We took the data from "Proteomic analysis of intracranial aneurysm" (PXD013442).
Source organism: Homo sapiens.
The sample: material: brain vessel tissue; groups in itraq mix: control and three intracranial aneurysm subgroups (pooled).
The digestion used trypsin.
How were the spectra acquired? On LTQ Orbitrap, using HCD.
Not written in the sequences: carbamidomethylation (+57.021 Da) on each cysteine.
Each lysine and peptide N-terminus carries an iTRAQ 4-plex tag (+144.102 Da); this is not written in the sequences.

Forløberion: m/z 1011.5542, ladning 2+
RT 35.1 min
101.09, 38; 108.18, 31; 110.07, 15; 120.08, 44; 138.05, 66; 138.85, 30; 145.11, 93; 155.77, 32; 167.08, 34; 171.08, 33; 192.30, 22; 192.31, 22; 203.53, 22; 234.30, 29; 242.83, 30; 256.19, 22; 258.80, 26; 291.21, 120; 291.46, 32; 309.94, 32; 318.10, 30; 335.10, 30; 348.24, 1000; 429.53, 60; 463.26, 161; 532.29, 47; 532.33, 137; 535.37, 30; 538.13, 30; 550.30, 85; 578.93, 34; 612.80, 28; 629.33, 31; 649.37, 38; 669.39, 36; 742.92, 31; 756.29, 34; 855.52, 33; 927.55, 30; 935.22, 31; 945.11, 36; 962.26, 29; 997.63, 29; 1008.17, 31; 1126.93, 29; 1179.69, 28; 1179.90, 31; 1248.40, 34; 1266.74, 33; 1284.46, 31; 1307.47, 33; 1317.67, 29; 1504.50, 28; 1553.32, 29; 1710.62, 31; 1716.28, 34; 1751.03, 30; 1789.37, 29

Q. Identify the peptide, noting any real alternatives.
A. KDHSGQVFSVVSN(deam)GK [0.98]

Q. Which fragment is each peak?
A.
ion	m/z
imm H	110.07
imm F	120.08
tag ion	145.11
y1	291.21
y2	348.24
y3	463.26
y4-H2O	532.29
b2	532.33
y4	550.30
y5	649.37
b3	669.39

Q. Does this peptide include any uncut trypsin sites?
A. After K1; 1 in total.

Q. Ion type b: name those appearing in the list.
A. b2 and b3.